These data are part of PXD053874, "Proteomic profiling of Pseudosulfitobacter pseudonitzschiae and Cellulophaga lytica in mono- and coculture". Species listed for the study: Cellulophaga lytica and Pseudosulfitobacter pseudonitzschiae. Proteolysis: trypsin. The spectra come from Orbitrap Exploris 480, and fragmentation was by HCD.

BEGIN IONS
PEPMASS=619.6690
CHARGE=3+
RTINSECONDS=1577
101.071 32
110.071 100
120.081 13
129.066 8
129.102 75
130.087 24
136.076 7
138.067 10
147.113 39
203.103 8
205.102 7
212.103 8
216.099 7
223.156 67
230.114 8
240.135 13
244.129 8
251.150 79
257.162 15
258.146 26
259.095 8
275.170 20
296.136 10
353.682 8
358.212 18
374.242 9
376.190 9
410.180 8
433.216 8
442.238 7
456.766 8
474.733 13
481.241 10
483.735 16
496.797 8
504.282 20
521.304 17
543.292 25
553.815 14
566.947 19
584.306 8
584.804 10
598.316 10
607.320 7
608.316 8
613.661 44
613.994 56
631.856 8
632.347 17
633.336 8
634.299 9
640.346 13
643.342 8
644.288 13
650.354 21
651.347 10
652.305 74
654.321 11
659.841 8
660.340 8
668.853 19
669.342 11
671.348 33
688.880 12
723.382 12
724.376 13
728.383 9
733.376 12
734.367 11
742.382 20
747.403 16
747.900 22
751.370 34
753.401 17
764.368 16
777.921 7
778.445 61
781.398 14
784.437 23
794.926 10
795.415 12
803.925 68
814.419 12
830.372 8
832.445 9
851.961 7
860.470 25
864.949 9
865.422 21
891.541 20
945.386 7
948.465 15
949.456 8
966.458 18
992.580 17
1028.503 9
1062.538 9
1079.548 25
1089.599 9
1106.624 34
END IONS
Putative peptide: HLTENGVNTIKEFVQK
Confidence: 0.99
Alternative assignments: n/a
Modified residues: none | Chemical formula: C82H133N23O26 | Theoretical neutral mass: 1855.9792 Da | Matched intensity: 72% | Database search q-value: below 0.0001 | Observed mass: 1855.985 Da | Order not fixed by the main ion series: none
Peak annotations: 101.07 Q immonium | 110.07 H immonium | 120.08 F immonium | 129.10 y1-H2O | 130.09 y1-NH3 | 147.11 y1 | 216.10 internal NT | 223.16 a2 | 251.15 b2 | 257.16 y2-H2O | 258.15 y2-NH3 | 275.17 y2 | 374.24 y3 | 376.19 b7++ | 433.22 b8++ | 474.73 b9-H2O++ | 481.24 b4 | 483.74 b9++ | 496.80 y8++ | 504.28 y4-NH3 | 521.30 y4 | 553.82 y9++ | 613.66 prec-H2O+++ | 613.99 prec-NH3+++ | 631.86 y11++ | 632.35 y5-H2O | 633.34 y5-NH3 | 634.30 b6-H2O | 650.35 y5 | 652.31 b6 | 659.84 b12-H2O++ | 660.34 b12-NH3++ | 668.85 b12++ | 688.88 y12++ | 723.38 a7 | 733.38 b7-H2O | 742.38 b13++ | 751.37 b7 | 753.40 y13++ | 778.45 y6 | 794.93 y14-H2O++ | 795.42 y14-NH3++ | 803.93 y14++ | 851.96 y15-NH3++ | 860.47 y15++ | 865.42 b8 | 891.54 y7 | 948.47 b9-H2O | 966.46 b9 | 992.58 y8 | 1062.54 b10-NH3 | 1079.55 b10 | 1089.60 y9-NH3 | 1106.62 y9